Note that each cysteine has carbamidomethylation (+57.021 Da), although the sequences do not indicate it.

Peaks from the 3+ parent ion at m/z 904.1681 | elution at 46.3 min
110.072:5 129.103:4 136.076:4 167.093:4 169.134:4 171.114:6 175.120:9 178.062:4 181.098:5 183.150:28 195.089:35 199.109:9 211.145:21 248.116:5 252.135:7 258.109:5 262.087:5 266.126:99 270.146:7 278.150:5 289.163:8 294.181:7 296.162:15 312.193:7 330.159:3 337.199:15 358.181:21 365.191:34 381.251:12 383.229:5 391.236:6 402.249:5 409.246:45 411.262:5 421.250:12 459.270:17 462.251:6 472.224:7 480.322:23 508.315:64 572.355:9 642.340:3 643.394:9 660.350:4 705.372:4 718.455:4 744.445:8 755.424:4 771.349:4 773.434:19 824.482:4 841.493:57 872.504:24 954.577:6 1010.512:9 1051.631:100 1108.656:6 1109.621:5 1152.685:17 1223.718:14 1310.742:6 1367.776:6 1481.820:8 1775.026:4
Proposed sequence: GHAVPPTLVPLM(ox)NGSATPLPTALGLGGR [firm, 99%]
Modified residues: oxidation on M12; Molecular formula: C120H200N34O35S; Monoisotopic mass: 2709.4636 Da; Explained intensity: 89%; Protein: Interferon regulatory factor 2-binding protein 2 (IRF2BP2, Q7Z5L9); Position in protein: 181-208; Order not fixed by the main ion series: G1-H2, P6-T7, P10-M12
Assigned peaks: 110.072 = H immonium, 167.093 = a(2), 171.114 = int(AV), 175.120 = y(1), 181.098 = int(PT-H2O), 183.150 = int(PL-CO), 195.089 = b(2), 199.109 = int(PT), 211.145 = int(PL), 248.116 = b(3)-H2O, 252.135 = int(ATP-H2O), 262.087 = int(M(ox)N), 266.126 = b(3), 270.146 = int(ATP), 278.150 = int(PPT-H2O), 289.163 = y(3), 294.181 = int(VPP), 296.162 = int(PPT), 312.193 = int(PTL), 337.199 = a(4), 358.181 = int(PLM(ox)), 365.191 = b(4), 383.229 = int(ATPL), 402.249 = y(4), 409.246 = int(PPTL), 411.262 = int(PTLV), 421.250 = y(9)(2+), 459.270 = y(5), 462.251 = b(5), 472.224 = int(PLM(ox)N), 508.315 = int(PPTLV), 572.355 = y(6), 642.340 = b(7)-H2O, 643.394 = y(7), 660.350 = b(7), 744.445 = y(8), 755.424 = b(8)-H2O, 773.434 = b(8), 841.493 = y(9), 872.504 = b(9), 954.577 = y(10), 1051.631 = y(11), 1152.685 = y(12), 1223.718 = y(13), 1310.742 = y(14), 1367.776 = y(15), 1481.820 = y(16)

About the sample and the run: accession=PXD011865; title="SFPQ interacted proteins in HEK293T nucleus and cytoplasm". The sample was obtained from Homo sapiens. The study examines how the splicing factor SFPQ supports EMCV replication, including its relocation to the cytoplasm and interaction with ribosomal proteins. Endogenous SFPQ was immunoprecipitated from nuclear and cytoplasmic fractions of HEK293T cells, and interacting proteins were identified by mass spectrometry. Sample conditions: strain: HEK293T; material: cytoplasmic fraction; extract: anti-SFPQ immunoprecipitation. Digestion protease: trypsin. For these measurements the instrument was LTQ Orbitrap Elite and fragmentation was done by HCD.